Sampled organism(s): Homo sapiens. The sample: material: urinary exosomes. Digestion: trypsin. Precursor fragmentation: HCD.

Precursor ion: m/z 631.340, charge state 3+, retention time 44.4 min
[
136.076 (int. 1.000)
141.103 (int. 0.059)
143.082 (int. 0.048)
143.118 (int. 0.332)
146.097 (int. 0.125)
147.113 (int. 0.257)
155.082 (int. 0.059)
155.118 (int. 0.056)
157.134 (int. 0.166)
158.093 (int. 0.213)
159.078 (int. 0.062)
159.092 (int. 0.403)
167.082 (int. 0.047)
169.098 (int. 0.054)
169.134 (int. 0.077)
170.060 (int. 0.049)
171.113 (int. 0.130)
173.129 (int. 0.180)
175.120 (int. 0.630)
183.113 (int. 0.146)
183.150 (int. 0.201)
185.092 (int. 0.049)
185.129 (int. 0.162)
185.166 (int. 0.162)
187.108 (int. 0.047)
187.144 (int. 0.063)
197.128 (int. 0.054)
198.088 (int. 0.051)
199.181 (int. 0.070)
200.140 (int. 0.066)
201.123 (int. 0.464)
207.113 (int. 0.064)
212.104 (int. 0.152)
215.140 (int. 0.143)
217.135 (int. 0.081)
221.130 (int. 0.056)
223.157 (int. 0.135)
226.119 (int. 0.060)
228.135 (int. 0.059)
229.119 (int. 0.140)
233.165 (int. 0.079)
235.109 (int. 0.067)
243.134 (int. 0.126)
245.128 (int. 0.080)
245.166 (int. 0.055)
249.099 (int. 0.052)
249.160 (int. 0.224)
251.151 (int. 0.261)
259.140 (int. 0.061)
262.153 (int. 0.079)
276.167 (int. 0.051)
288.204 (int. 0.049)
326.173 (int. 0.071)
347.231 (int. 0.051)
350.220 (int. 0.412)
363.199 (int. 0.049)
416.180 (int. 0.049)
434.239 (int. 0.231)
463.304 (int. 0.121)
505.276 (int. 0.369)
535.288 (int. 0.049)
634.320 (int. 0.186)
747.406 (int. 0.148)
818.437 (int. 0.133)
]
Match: VIHLTFNTFALEAASTR at M+1 (prob. 50%); or VIHLTFN(deam)TFALEAASTR (prob. 40%)
Either deamidation, or the instrument picked a heavier isotope.
What each peak is under the best match:
ion	m/z
y1	175.120
y2	276.167
y3	363.199
y4	434.239
y5	505.276
y6	634.320
y7	747.406
y8	818.437
b3	350.220
b4	463.304
y1-NH3	158.093
y2-NH3	259.140
a2	185.166